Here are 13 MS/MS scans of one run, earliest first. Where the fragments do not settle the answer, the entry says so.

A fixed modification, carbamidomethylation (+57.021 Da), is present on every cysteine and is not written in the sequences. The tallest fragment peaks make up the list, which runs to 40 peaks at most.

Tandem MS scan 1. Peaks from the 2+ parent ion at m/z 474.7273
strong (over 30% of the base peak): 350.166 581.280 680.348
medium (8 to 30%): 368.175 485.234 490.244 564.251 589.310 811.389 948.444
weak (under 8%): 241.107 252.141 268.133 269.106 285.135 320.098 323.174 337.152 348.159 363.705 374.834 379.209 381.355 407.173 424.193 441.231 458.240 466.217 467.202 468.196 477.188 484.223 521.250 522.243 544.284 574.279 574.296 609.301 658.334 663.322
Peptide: HMVPHGDR (confidence 99%)
Calculated monoisotopic mass: 947.4396 Da
Protein: Valine--tRNA ligase (valS, Q9A8N3)
Order not shown by the fragments: H5-R8
Peak assignments:
- 581.28: y_5+
- 680.35: y_6+
- 350.17: b_3-H2O+
- 811.39: y_7+
- 564.25: y_5-NH3+
- 948.44: parent+
- 368.18: b_3+
- 269.11: b_2+
- 467.20: y_4-NH3+
- 663.32: y_6-NH3+
- 466.22: parent-NH3++
- 484.22: y_4+

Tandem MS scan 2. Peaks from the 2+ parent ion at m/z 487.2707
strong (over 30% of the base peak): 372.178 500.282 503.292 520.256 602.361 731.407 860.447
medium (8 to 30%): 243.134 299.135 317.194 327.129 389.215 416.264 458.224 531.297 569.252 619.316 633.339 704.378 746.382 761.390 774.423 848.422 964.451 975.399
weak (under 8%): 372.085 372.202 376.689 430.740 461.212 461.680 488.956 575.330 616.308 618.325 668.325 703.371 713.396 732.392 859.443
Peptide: LEEVSVAAR (confidence 99%)
Calculated monoisotopic mass: 972.5240 Da
Protein: Ribokinase (rbsK, A0A0H3C8D6)
Order not shown by the fragments: A7-R9
Peak assignments:
- 731.41: y_7+
- 503.29: y_5+
- 602.36: y_6+
- 860.45: y_8+
- 372.18: b_3+
- 243.13: b_2+
- 416.26: y_4+
- 317.19: y_3+
- 713.40: y_7-H2O+

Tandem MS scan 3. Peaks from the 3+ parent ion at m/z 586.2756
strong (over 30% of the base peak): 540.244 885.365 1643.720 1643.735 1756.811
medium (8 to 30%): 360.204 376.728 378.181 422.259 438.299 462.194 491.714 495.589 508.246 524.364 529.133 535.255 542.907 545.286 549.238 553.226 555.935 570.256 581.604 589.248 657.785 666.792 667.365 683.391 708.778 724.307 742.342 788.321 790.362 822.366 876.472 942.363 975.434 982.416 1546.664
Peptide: LPVDGVHVGQSDM[+15.9949]ACR (confidence 90%)
Calculated monoisotopic mass: 1755.8032 Da
Protein: Thiamine-phosphate synthase (thiE, A0A0H3CD41)
Order not shown by the fragments: G5-S11, M13-R16
Peak assignments:
- 1643.72: y_15+
- 1756.81: parent+
- 1546.66: y_14+
- 724.31: y_13++
- 822.37: y_15++
- 657.79: y_12-H2O++
- 790.36: y_15-CH4SO++
- 553.23: y_4+
- 666.79: y_12++
- 975.43: y_9-CH4SO+
- 545.29: b_11++

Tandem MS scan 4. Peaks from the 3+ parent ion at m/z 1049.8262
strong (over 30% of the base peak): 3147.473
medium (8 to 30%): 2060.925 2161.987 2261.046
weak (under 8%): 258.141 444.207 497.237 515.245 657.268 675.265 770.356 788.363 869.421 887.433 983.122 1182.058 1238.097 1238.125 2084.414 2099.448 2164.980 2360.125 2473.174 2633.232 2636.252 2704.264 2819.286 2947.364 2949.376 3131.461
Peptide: TVGADACLVVTPYYNRPSQEGMYQHYK (confidence 90%)
Calculated monoisotopic mass: 3146.4590 Da
Protein: 4-hydroxy-tetrahydrodipicolinate synthase (dapA, Q9A900)
Order not shown by the fragments: T1-V2, P12-K27
Peak assignments:
- 3147.47: parent+
- 2261.05: y_18+
- 2060.93: y_16+
- 2161.99: y_17+
- 2360.13: y_19+
- 2704.26: y_22+
- 2633.23: y_21+
- 2473.17: y_20+
- 2947.36: y_25+
- 675.27: b_7+
- 887.43: b_9+
- 2819.29: y_23+
- 983.12: y_25+++
- 869.42: b_9-H2O+
- 788.36: b_8+
- 515.25: b_6+
- 657.27: b_7-H2O+
- 770.36: b_8-H2O+
- 497.24: b_6-H2O+
- 258.14: b_3+
- 444.21: b_5+

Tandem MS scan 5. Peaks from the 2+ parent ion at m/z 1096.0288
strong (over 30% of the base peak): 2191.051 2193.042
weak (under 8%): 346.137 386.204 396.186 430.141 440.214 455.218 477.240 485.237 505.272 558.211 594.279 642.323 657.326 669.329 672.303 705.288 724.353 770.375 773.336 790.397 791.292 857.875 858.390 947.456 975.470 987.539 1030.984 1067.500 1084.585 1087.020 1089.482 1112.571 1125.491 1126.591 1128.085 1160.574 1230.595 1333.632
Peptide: IQGADADFGDDVVVFHAGTTR (confidence 90%)
Calculated monoisotopic mass: 2190.0342 Da
Protein: Phosphoribosylamine--glycine ligase (purD, Q9ABD2)
Order not shown by the fragments: I1-Q2, G3-D5, A6-V12, V13-F15, A17-R21
Peak assignments:
- 2191.05: parent+
- 642.32: y_6+
- 1087.02: parent-H2O++
- 505.27: y_5+
- 485.24: b_5+
- 975.47: y_19++
- 987.54: y_9+
- 1030.98: y_20-NH3++

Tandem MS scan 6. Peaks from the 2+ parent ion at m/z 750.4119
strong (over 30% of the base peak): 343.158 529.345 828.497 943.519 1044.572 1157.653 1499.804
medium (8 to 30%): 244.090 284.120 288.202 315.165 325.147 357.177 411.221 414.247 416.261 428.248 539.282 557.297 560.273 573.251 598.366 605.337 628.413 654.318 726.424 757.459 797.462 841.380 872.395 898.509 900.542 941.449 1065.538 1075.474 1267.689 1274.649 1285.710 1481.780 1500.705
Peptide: VNQLTDAEVLQIR picked at isotope +1 (confidence 90%)
Calculated monoisotopic mass: 1497.8151 Da
Order not shown by the fragments: V1-N2, I12-R13
Peak assignments:
- 1044.57: y_9+
- 943.52: y_8+
- 1157.65: y_10+
- 828.50: y_7+
- 529.35: y_4+
- 628.41: y_5+
- 757.46: y_6+
- 1267.69: y_11-H2O+
- 416.26: y_3+
- 1285.71: y_11+
- 288.20: y_2+
- 325.15: b_3-NH3+
- 539.28: b_5-NH3+
Probably mixed in: LINDFTAQALAAPR/2 at m/z 750.91, with y_4+ 414.25, y_6+ 598.37, y_7+ 726.42, y_8+ 797.46, y_9+ 898.51, y_12+ 1274.65

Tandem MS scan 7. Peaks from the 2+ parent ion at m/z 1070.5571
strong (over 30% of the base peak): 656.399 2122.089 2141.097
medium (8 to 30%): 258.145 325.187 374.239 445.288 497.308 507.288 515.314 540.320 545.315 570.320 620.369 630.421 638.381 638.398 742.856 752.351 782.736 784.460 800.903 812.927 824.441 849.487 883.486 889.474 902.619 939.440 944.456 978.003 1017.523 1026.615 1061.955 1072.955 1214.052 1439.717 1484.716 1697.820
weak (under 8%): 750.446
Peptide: TLSVAAIQTSYGM[+15.9949]DLQANIK (confidence 60%)
Peak assignments:
- 656.40: b_7+
- 638.38: b_7-H2O+
- 1484.72: y_13+
- 784.46: b_8+
- 374.24: y_3+
- 742.86: y_13++

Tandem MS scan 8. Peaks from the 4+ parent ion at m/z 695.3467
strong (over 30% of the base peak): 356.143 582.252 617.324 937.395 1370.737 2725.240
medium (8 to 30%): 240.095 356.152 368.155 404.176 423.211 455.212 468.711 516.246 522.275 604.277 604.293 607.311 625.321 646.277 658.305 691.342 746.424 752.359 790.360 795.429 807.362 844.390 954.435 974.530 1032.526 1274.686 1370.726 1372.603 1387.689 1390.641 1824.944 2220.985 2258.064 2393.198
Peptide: QQQVHWM[+15.9949]PEEVPLGEDLKDWAVK (confidence 60%)
Peak assignments:
- 937.40: b_7-NH3+
- 582.25: b_9-NH3++
- 2258.06: b_19-H2O+
- 1390.64: b_11-H2O+
- 790.36: b_6-NH3+
- 1370.73: y_12+
- 604.28: b_5-NH3+
- 368.16: b_3-NH3+
- 974.53: y_8+
- 240.10: b_2-NH3+
- 646.28: b_10-H2O++
- 746.42: y_6+
- 1824.94: y_16+
- 954.44: b_7+
- 468.71: b_7-H2O++
- 455.21: int PEEV
- 625.32: int PLGEDL

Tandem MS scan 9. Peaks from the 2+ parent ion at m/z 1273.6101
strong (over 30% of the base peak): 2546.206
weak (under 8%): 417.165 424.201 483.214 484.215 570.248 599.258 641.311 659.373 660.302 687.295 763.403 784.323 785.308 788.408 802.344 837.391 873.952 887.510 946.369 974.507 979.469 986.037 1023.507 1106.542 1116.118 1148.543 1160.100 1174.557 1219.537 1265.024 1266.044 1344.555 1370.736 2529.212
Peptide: EASVNWDPVDM[+15.9949]TVLANEQVIDGK (confidence 60%)
Peak assignments:
- 2546.21: parent+
- 659.37: y_6+
- 802.34: b_7+
- 1023.51: y_18++
- 788.41: y_7+
- 1344.56: b_12-NH3+
- 483.21: b_5-H2O+
- 785.31: b_7-NH3+
- 784.32: b_7-H2O+

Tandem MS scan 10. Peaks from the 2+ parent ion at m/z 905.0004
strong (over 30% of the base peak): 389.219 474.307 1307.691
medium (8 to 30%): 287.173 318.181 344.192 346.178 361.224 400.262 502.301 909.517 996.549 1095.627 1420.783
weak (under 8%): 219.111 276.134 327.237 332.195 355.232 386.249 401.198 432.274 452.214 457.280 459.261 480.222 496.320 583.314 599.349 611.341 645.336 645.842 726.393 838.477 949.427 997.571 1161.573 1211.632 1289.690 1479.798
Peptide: AFLGLPDVSALNDHLVK (confidence 99%)
Calculated monoisotopic mass: 1807.9832 Da
Protein: Uncharacterized protein (CCNA_03873, A0A0H3CDE0)
Order not shown by the fragments: A1-F2, L11-N12, H14-K17
Peak assignments:
- 1307.69: y_12+
- 474.31: a_5+
- 389.22: b_4+
- 1095.63: y_10+
- 361.22: a_4+
- 502.30: b_5+
- 318.18: int FLG
- 1420.78: y_13+
- 996.55: y_9+
- 909.52: y_8+
- 838.48: y_7+
- 1289.69: y_12-H2O+
- 599.35: b_6+
- 496.32: y_4+
- 219.11: b_2+
- 645.84: y_12-NH3++
- 645.34: y_12-H2O++
- 480.22: int LNDH
- 611.34: y_5+
- 332.20: b_3+

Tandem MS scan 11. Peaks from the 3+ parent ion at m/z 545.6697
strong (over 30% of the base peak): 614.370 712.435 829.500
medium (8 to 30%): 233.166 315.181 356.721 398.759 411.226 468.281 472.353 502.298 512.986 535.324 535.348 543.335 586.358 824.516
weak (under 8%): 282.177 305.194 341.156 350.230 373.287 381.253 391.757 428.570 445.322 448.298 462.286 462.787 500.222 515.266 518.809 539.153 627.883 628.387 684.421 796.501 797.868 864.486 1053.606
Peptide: VPALGKFPLPIEVVR (confidence 90%)
Calculated monoisotopic mass: 1633.9919 Da
Protein: Ribose-5-phosphate isomerase A (rpiA, B8GYT0)
Order not shown by the fragments: V1-A3, G5-K6, F7-L9, P10-I11, E12-R15
Peak assignments:
- 712.44: y_6+
- 614.37: int PALGKF
- 502.30: y_4+
- 535.32: y_9++
- 356.72: y_6++
- 462.79: b_9++ iso1
- 462.29: b_9++
- 628.39: y_11++ iso1
- 627.88: y_11++
- 381.25: b_4+
- 684.42: y_12++

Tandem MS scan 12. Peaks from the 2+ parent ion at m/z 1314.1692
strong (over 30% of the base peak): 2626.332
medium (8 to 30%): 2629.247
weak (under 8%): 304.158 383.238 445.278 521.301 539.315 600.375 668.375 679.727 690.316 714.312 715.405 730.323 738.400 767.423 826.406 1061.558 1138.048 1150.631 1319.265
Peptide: AIAVSPEVILM[+15.9949]DEPCSALDPIATAK (confidence 60%)
Peak assignments:
- 767.42: b_8+
- 600.38: y_6+
- 521.30: b_6-H2O+
- 715.41: y_7+
- 539.32: b_6+

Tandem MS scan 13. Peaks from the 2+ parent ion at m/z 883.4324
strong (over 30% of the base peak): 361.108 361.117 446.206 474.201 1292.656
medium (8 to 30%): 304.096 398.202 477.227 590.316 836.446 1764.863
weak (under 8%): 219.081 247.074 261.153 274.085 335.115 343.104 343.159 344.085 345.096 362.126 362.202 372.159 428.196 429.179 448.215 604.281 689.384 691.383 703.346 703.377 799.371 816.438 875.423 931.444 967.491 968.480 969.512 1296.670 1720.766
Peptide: DMGGIPDIMFVIDTNK (confidence 99%)
Calculated monoisotopic mass: 1764.8426 Da
Protein: Small ribosomal subunit protein uS2 (rpsB, B8GWS3)
Order not shown by the fragments: D1-M2, P6-I8, N15-K16
Peak assignments:
- 1292.66: y_11+
- 361.12: b_4+
- 474.20: b_5+
- 446.21: a_5+
- 590.32: y_5+
- 304.10: b_3+
- 836.45: y_7+
- 477.23: y_4+
- 703.35: int PDIMFV
- 689.38: y_6+
- 247.07: b_2+
- 604.28: int PDIMF
- 967.49: y_8+
- 799.37: b_8+
- 362.20: y_3+
- 219.08: a_2+
- 343.10: b_4-H2O+
- 703.38: y_12++
- 261.15: y_2+

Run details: Sample: Caulobacter vibrioides NA1000. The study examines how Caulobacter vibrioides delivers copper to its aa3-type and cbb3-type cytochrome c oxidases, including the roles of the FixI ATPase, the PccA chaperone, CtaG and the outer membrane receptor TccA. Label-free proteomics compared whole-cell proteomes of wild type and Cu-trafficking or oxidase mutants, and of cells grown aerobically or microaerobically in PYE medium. Peptides were generated by digestion with trypsin. These spectra were measured on timsTOF Pro.